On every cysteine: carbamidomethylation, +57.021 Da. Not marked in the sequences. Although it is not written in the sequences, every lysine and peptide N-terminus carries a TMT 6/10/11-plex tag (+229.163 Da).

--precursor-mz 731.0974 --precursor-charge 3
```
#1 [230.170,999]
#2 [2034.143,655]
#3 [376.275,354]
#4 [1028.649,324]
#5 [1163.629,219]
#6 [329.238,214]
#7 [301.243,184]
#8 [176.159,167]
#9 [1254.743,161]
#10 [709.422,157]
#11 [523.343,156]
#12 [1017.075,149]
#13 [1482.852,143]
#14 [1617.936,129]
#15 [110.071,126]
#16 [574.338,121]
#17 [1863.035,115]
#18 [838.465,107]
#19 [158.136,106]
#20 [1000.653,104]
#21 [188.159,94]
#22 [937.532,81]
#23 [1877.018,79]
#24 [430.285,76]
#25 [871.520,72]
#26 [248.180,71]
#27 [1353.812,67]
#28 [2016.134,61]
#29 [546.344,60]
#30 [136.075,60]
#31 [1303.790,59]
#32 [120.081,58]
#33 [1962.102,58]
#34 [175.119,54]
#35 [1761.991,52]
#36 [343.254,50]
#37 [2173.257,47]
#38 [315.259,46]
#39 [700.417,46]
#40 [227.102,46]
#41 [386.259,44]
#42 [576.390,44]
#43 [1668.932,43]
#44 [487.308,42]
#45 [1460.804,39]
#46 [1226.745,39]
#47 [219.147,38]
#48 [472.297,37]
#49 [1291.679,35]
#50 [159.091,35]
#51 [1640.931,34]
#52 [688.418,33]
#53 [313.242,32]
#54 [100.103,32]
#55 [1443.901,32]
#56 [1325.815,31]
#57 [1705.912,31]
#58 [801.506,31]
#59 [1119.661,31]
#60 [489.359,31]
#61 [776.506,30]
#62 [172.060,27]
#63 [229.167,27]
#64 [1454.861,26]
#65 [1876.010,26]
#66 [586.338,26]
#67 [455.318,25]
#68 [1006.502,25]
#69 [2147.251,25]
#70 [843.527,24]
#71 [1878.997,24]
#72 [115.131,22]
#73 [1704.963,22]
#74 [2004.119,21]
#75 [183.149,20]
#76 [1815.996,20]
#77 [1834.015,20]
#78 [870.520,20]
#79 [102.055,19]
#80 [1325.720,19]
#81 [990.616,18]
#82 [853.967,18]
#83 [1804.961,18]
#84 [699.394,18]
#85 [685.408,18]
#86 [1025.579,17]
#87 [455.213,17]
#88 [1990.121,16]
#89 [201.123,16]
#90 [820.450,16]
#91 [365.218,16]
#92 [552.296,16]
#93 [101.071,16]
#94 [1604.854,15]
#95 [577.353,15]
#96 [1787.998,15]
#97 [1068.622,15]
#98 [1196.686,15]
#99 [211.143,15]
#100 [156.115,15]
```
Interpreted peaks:
  230.17 cleaved tag
  376.28 y1
  1028.65 b6
  1163.63 y7
  329.24 b1
  301.24 a1
  1254.74 b8
  709.42 y3
  523.34 y2
  1482.85 b10
  1617.94 y9
  574.34 b4
  1863.04 y12
  838.47 y4
  1000.65 a6
  937.53 y5
  430.29 b2
  1353.81 b9
  546.34 a4
  120.08 immonium F
  1761.99 y11
  1668.93 b11
  487.31 b3
  1226.75 a8
  159.09 immonium W
  1640.93 a11
  1325.82 a9
  1454.86 a10
  1704.96 y10
  1816.00 b12
  102.06 immonium E
  455.21 internal PEVE
  820.45 y4-H2O
  1788.00 a12
Proposed sequence: VTGSPKPEVEWFK [99%]
Monoisotopic mass: 2190.2657 Da; Mass error: +2.1 ppm; Matched intensity: 57%; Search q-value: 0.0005; Protein match: Ig-like domain-containing protein (NEMVEDRAFT_v1g60863, A7RGL5); Species: Nematostella vectensis; Precursor neutral mass: 2190.270 Da; Order not shown by the fragments: P5-K6, P7-E8

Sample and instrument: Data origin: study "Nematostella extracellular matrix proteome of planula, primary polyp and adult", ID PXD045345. In terms of species, the sample is from Nematostella vectensis. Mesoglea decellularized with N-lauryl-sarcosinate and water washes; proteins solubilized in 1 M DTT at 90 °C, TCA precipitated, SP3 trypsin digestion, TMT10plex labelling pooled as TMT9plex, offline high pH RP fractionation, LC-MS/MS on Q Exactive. Sample details: material: decellularized mesoglea (extracellular matrix). Protease for the digest: trypsin. Note that the instrument was Q Exactive.